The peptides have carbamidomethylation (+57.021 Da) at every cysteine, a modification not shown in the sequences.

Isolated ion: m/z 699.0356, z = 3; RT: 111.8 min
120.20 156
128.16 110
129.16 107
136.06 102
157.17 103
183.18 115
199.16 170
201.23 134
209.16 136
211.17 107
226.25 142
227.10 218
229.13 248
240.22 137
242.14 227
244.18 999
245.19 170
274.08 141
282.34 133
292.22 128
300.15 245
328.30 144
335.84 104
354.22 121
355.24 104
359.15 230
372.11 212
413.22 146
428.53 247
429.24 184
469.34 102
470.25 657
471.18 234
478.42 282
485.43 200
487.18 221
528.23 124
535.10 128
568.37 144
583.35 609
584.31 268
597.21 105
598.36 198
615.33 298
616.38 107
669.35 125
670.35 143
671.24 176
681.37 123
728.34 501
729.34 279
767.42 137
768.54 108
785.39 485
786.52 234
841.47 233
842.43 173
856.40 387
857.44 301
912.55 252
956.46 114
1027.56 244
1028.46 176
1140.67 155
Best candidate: no reliable match
Measured neutral mass: 2094.085 Da

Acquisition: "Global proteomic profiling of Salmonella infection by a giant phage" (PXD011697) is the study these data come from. Conditions of this sample: organism: Salmonella enterica serovar Typhimurium; material: cells; medium: M9CA medium with glucose. Proteolysis: trypsin. MS used: Orbitrap Fusion Lumos. Fragments were measured at unit resolution, so match them within 0.5 m/z.